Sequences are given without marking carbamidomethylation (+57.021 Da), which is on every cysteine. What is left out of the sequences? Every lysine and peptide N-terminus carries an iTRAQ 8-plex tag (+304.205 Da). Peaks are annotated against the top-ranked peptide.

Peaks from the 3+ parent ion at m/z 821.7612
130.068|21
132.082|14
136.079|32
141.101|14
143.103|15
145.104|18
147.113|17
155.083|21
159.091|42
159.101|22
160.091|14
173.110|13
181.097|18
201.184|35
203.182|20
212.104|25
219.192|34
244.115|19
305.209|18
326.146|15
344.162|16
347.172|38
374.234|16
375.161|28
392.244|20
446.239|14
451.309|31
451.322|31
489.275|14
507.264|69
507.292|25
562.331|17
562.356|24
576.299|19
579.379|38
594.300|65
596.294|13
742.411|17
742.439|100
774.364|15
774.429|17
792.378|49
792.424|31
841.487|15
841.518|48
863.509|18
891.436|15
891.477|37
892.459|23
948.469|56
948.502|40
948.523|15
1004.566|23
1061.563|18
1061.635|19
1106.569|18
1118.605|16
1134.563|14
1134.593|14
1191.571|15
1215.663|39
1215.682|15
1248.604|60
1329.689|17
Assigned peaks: y1 451.322, y2 579.379, y3 742.439, y4 841.518, y5 1004.566, y7 1118.605, y8 1215.663, y10 1329.689, b1 392.244, b2 507.264, b3 594.300, b6 891.477, b7 948.502, b8 1134.563, b9 1191.571, b10 1248.604, y2-NH3 562.356, b3-H2O 576.299, a8 1106.569, internal PGGY 375.161, imm. W 159.091, cleaved tag 305.209
Possible peptides:
1) SDSPTVGWGGPGGYVYQK (99%)
Error: -3.0 ppm; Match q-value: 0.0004; Organism: Arachis hypogaea

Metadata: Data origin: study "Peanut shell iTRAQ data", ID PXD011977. Sampled organism(s): Arachis hypogaea. Sample conditions: run type: fraction series; material: shell; extract: high-pH reversed-phase peptide fraction; itraq channels: mixed treatment conditions. The proteins underwent trypsin digestion. Which instrument? TripleTOF 5600.